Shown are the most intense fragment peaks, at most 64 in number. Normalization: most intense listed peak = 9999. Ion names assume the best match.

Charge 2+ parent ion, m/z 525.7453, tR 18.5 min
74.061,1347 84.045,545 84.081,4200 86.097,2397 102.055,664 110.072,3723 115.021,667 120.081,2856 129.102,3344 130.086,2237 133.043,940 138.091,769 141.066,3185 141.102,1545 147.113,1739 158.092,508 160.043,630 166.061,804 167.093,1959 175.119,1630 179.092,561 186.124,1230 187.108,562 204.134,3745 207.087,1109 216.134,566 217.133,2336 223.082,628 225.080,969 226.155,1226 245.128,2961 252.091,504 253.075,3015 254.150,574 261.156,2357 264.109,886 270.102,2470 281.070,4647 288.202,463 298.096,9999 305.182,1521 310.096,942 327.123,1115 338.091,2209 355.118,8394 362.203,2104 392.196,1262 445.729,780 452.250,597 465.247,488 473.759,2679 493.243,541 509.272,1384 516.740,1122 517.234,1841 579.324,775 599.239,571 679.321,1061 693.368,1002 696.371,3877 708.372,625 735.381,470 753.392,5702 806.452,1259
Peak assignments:
74.061  imm. T
84.081  imm. K-NH3
110.072  imm. H
120.081  imm. F
129.102  y1-H2O
130.086  y1-NH3
133.043  a1
147.113  y1
186.124  y2-H2O
187.108  y2-NH3
204.134  y2
305.182  y3
327.123  a2
355.118  b2
392.196  int. PFF
445.729  y7^2+
452.250  y4
493.243  int. PFFT
516.740  p-H2O^2+
517.234  p-NH3^2+
599.239  b4
696.371  y6
Sequence: C(+57.02)H(+57.02)PFFTGK (possible)
Neutral mass: 1049.476 Da

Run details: Digested with trypsin. Fragmentation used: HCD.